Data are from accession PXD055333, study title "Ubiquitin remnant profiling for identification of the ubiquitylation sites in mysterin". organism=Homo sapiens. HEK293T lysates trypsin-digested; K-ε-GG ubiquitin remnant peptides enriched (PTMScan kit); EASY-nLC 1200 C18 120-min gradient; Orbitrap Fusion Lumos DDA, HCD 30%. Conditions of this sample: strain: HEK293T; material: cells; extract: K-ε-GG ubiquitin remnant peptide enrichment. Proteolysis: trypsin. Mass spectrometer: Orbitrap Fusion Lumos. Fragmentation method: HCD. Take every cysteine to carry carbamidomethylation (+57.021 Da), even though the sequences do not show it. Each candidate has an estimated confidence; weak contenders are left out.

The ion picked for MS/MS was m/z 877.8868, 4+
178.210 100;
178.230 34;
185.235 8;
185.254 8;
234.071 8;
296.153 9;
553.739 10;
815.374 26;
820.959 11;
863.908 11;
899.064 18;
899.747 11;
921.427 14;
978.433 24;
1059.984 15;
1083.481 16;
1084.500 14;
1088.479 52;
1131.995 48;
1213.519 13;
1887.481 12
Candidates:
#1 NVHTTDFPGNYSGYDDAWDQDRFEK[GG]NFR: toss-up
Precursor neutral mass: 3507.518 Da
Peak identities:
- 1088.479: y16^2+
- 1131.995: y17^2+
- 815.374: b7
- 978.433: y14^2+
- 1083.481: b10
- 1059.984: y15^2+
- 1213.519: y18^2+